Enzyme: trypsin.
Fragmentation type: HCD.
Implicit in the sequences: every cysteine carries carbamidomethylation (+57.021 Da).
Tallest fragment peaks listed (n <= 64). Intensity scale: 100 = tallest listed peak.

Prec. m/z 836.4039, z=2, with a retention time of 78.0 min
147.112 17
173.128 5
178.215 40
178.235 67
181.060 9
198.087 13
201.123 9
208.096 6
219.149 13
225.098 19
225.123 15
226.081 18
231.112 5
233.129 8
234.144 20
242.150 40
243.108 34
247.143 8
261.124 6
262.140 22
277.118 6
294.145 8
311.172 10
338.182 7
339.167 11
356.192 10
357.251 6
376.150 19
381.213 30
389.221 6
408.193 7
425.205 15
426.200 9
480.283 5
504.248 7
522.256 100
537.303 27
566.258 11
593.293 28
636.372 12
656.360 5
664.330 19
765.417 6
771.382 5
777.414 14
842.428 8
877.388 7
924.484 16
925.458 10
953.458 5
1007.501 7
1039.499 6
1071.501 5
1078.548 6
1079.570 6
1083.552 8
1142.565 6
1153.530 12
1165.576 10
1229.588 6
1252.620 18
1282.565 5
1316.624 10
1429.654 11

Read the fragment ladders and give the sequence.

The precursor sits at m/z 836.4039 with charge 2+, so the neutral mass is 1670.793 Da.

y series, read from the C-terminus, beginning at water plus a proton (19.018):
y1 147.112: +128.094 = K
y2 262.140: +115.028 = D
y3 425.205: +163.065 = Y
y4 522.256: +97.051 = P
y5 593.293: +71.037 = A
y6 664.330: +71.037 = A
y7 777.414: +113.084 = L/I
y8 924.484: +147.070 = F
y10 1142.565: +218.081 = tentatively A + M(+15.99), or M + S, order unknown
y11 1229.588: +87.023 = S
y12 1316.624: +87.036 = S
Mass difference, last y ion to MH+: 355.18 = residues not identified by this step

b ladder, read from the N-terminal end, beginning with a proton (1.007):
b2 243.108: +242.101 = tentatively N + Q, order unknown
b3 356.192: +113.084 = L/I

Combined: [242.101 Da]LSS[218.081 Da]FLAAPYDK. These steps give only the mass of each gap. L is written for L/I.

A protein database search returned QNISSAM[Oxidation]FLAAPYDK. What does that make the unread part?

- QN: calculated 242.102, observed 242.101
- AM[Oxidation]: calculated 218.073, observed 218.081
Total: 1670.797 Da calculated, 1670.793 Da from the precursor.

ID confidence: confident
Fragment ions:
147.11,y1
173.13,internal-IS-CO
201.12,internal-IS
225.10,b2-H2O
226.08,b2-NH3
233.13,internal-PY-CO
243.11,b2
261.12,internal-PY
262.14,y2
338.18,b3-H2O
339.17,b3-NH3
356.19,b3
376.15,internal-PYD
408.19,internal-M[Oxidation]FL
425.21,y3
426.20,b4-NH3
504.25,y4-H2O
522.26,y4
593.29,y5
664.33,y6
777.41,y7
877.39,b8-H2O
924.48,y8
1142.57,y10
1229.59,y11
1252.62,y12-CH4SO
1316.62,y12
Further peaks fit a co-eluting peptide: LQFENNCEVGVFSK [z=2] - y2 234.14, b2 242.15, y3 381.21, b3 389.22, y4 480.28, y5 537.30, y6 636.37, y7 765.42, y10 1153.53, y11 1282.57